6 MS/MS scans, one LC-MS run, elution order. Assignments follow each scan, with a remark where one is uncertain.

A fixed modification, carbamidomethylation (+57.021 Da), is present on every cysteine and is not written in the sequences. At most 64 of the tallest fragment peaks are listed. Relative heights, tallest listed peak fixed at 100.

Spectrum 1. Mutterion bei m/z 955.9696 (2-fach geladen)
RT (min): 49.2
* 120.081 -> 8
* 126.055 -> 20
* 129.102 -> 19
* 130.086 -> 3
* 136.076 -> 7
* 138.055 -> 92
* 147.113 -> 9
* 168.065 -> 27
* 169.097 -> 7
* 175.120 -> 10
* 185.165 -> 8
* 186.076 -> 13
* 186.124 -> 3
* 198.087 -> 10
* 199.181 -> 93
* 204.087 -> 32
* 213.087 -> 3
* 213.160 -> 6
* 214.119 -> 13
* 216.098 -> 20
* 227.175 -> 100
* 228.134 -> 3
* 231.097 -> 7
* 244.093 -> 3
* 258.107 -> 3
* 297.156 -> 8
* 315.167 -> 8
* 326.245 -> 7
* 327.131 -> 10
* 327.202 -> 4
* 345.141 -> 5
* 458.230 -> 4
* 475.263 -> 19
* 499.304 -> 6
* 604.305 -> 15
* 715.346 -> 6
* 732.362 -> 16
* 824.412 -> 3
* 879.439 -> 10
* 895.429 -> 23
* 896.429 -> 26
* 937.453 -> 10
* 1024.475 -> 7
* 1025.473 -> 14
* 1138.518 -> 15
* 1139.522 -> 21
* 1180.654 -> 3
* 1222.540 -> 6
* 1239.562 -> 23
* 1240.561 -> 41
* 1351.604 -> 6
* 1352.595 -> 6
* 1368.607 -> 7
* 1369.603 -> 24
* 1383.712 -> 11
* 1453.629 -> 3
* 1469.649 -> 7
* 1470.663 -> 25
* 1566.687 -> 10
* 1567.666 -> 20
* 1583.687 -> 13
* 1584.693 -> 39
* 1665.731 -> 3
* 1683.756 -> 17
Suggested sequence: ILVNTETNEYQERVNS selected as M+2
Confidence: likely
Runners-up: ILVN(deam)TETNEYQERVNS selected as M+1 [long shot]
A deamidated peptide is hard to tell from a heavier isotope of the unmodified one.
Interpreted peaks for the first candidate: imm. Y (136.076); a2 (199.181); b2 (227.175); int VNT-H2O (297.156); int VNT (315.167); b3 (326.245); int NTE-H2O (327.131); int LVN (327.202); int NTE (345.141); y4-NH3 (458.230); y4 (475.263); y5 (604.305); y6-NH3 (715.346); y6 (732.362); y7 (895.429); y7 iso1 (896.429); y8 (1024.475); y8 iso1 (1025.473); y9 (1138.518); y9 iso1 (1139.522); y10-NH3 (1222.540); y10 (1239.562); y10 iso1 (1240.561); y11 (1368.607); y11 iso1 (1369.603); y12 (1469.649); y12 iso1 (1470.663); y13-NH3 (1566.687); y13 (1583.687); y13 iso1 (1584.693); y14-NH3 (1665.731)

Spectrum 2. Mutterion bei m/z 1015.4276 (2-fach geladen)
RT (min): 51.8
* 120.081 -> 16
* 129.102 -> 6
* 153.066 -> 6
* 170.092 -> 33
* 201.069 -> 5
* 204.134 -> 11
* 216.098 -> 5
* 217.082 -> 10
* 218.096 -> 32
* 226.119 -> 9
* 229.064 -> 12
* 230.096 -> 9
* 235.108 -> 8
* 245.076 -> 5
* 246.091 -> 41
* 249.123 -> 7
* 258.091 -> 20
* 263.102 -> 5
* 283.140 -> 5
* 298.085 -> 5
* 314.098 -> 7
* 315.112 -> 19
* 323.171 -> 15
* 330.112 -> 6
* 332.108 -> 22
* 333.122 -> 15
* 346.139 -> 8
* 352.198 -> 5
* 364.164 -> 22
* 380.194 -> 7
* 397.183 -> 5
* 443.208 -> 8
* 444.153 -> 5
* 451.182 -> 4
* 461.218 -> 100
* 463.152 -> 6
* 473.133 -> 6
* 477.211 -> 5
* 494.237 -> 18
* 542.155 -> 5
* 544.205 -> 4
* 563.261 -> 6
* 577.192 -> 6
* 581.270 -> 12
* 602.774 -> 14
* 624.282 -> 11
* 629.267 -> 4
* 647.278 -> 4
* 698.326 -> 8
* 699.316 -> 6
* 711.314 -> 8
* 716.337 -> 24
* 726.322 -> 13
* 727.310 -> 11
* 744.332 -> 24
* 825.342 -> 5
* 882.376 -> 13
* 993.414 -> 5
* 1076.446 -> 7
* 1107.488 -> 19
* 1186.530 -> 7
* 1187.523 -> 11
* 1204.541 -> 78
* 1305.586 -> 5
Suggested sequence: NMSEDFTPPQGNSYPCGK selected as M+1
Confidence: near certain
Interpreted peaks: imm. F (120.081); y1-H2O (129.102); y2 (204.134); int SE (217.082); a2 (218.096); int PQ (226.119); b2-NH3 (229.064); int PC-CO (230.096); int DF-CO (235.108); int ED (245.076); b2 (246.091); int FT (249.123); int PC (258.091); int DF (263.102); int PQG (283.140); int SED-H2O (314.098); b3-H2O (315.112); int PPQ (323.171); int SED (332.108); b3 (333.122); y3 (364.164); int PPQG (380.194); int PQGN (397.183); y4-H2O (443.208); b4-H2O (444.153); y4 (461.218); int MSED (463.152); int PPQGN (494.237); b5 (577.192); int PPQGNS (581.270); y11 2+ (602.774); y5 (624.282); int PQGNSY (647.278); y6 (711.314); y8 (882.376); y9-NH3 (993.414); y10 (1107.488); y11-H2O (1186.530); y11-NH3 (1187.523); y11 (1204.541); y12 (1305.586)

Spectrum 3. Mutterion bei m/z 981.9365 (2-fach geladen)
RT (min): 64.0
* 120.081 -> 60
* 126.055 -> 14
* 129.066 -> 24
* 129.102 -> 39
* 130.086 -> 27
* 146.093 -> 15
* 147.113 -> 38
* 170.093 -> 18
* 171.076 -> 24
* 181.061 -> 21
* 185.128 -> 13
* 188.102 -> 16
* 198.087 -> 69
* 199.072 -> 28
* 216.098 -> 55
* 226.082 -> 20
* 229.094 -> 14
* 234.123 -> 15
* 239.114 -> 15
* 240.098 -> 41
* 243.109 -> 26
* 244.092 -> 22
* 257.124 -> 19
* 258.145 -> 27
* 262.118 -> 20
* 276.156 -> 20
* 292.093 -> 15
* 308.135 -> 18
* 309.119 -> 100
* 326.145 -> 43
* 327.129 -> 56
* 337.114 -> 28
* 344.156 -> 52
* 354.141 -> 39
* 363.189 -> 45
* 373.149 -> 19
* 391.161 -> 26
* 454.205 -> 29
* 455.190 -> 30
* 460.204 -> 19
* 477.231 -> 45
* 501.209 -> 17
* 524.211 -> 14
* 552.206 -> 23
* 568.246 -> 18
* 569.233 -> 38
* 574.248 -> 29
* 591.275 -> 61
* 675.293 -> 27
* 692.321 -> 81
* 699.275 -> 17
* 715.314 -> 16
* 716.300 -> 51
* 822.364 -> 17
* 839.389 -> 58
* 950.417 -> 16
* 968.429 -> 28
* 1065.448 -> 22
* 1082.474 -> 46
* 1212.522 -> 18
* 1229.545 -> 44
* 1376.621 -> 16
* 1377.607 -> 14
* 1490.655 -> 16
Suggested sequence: QSQQNFFNEFTNNSEK selected as M+1
Confidence: near certain
Interpreted peaks: imm. F (120.081); y1-H2O (129.102); y1-NH3 (130.086); y1 (147.113); a2 (188.102); b2-H2O (198.087); b2-NH3 (199.072); b2 (216.098); int NE-H2O (226.082); int NN (229.094); int NF-CO (234.123); int QN (243.109); int NE (244.092); int QQ (257.124); y2-H2O (258.145); int NF (262.118); y2 (276.156); b3-H2O (326.145); b3-NH3 (327.129); b3 (344.156); y3 (363.189); int FNE-H2O (373.149); int FNE (391.161); b4-H2O (454.205); b4-NH3 (455.190); y4-NH3 (460.204); y4 (477.231); b5-H2O (568.246); b5-NH3 (569.233); y5-NH3 (574.248); y5 (591.275); y6-NH3 (675.293); y6 (692.321); b6-H2O (715.314); b6-NH3 (716.300); y7-NH3 (822.364); y7 (839.389); y8-H2O (950.417); y8 (968.429); y9-NH3 (1065.448); y9 (1082.474); y10-NH3 (1212.522); y10 (1229.545); y11 (1376.621); y12 (1490.655)

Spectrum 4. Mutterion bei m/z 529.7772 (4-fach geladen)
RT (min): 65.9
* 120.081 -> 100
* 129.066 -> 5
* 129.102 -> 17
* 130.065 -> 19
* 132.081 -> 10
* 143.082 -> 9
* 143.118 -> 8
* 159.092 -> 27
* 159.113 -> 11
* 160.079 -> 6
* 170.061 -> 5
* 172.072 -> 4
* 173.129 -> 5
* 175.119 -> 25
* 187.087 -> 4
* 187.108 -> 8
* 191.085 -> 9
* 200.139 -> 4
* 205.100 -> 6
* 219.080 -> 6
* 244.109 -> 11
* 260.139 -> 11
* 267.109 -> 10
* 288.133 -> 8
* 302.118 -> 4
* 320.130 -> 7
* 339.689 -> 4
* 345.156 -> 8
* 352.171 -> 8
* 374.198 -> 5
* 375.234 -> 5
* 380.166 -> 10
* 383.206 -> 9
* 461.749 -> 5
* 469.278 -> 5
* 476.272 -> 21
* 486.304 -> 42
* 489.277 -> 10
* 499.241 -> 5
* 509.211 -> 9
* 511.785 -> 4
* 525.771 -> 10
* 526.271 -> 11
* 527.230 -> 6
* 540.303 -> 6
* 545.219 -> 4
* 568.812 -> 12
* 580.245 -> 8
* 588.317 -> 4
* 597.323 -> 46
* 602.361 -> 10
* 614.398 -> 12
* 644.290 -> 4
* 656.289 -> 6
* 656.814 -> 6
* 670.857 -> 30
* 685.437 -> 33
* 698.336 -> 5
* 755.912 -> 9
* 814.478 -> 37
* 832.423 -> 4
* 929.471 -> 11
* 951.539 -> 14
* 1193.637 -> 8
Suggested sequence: VSMTWGLFGGGAHEAKPTLR selected as M+1
Confidence: near certain
Interpreted peaks: imm. F (120.081); int GA (129.066); imm. W (159.092); a2 (159.113); int GGG (172.072); y1 (175.119); b2 (187.108); int SM-CO (191.085); int AK (200.139); int SM (219.080); int WG (244.109); int TW-CO (260.139); int HE (267.109); int TW (288.133); int SMT-H2O (302.118); int SMT (320.130); int TWG (345.156); y4-NH3 (469.278); y8 2+ (476.272); y4 (486.304); y10 2+ (540.303); y11 2+ (568.812); y12-H2O 2+ (588.317); y12 2+ (597.323); y5 (614.398); b6-H2O (644.290); y13 2+ (670.857); y6 (685.437); y15 2+ (755.912); y7 (814.478); y8 (951.539); y12 (1193.637)

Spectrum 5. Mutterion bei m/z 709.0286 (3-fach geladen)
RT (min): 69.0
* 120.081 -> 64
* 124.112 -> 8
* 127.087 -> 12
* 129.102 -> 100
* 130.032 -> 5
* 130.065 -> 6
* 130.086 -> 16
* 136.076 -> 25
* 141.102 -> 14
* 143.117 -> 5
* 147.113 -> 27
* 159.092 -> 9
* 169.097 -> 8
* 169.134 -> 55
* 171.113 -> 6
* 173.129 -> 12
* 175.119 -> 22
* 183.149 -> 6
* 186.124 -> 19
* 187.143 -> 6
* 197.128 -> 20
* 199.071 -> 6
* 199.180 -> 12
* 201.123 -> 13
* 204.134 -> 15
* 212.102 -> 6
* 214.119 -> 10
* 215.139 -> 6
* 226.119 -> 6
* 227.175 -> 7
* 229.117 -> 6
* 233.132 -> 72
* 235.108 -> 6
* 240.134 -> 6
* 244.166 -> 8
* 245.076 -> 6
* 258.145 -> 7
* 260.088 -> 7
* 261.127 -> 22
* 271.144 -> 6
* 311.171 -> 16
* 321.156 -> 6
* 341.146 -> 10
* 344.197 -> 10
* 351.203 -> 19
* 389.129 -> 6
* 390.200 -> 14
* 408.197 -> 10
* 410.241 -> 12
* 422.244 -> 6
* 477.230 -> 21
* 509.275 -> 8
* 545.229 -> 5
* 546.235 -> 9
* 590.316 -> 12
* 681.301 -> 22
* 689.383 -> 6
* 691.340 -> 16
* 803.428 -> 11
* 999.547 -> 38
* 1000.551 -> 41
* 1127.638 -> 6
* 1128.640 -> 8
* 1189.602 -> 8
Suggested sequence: M(ox)LFSGDESLKPVNVLSGGEK selected as M+2
Confidence: near certain
Interpreted peaks: imm. F (120.081); y1-H2O (129.102); y1-NH3 (130.086); y1 (147.113); b2-CH4SO (197.128); a2 (233.132); y2-H2O (258.145); int SGD (260.088); b2 (261.127); int PVN (311.171); b3-CH4SO (344.197); int SGDE (389.129); y4 (390.200); b3 (408.197); int PVNV (410.241); y5 (477.230); y6 (590.316); y7 (689.383); y8 (803.428); y10 (999.547); y10 iso1 (1000.551); y11 (1127.638); y11 iso1 (1128.640)

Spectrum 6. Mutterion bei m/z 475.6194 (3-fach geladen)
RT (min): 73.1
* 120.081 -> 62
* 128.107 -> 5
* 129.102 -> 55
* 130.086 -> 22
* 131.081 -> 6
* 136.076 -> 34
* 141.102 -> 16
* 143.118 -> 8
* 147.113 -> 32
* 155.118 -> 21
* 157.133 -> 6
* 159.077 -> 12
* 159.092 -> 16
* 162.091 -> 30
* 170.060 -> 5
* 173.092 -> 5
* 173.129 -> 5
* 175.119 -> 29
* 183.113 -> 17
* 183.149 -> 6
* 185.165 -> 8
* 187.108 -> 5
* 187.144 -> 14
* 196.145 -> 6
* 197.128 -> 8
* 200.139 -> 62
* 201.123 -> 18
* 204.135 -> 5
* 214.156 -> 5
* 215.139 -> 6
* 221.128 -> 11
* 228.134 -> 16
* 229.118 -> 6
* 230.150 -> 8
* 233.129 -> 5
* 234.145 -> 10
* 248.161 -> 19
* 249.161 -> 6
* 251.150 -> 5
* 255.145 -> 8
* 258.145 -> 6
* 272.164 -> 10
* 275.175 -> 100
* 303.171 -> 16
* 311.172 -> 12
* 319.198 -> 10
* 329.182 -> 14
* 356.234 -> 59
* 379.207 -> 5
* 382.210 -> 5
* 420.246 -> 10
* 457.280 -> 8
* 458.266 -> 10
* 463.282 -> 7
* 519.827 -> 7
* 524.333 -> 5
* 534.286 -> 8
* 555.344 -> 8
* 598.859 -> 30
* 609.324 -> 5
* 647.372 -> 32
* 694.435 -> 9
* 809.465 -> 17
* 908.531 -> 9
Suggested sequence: NISALVDGIRIPR selected as M+1
Confidence: near certain
Interpreted peaks: y1 (175.119); a2 (200.139); b2 (228.134); y2-NH3 (255.145); y6 2+ (356.234); y8 2+ (463.282); y9 2+ (519.827); y4-NH3 (524.333); y10 2+ (555.344); y11 2+ (598.859); y6-NH3 (694.435); y7-NH3 (809.465); y8-NH3 (908.531)

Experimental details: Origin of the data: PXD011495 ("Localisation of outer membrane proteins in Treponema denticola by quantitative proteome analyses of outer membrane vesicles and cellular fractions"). Organism(s): Treponema denticola ATCC 35405. Experimental condition: strain: ATCC 35405. Protein digestion was performed with trypsin. Spectrometer: Q Exactive.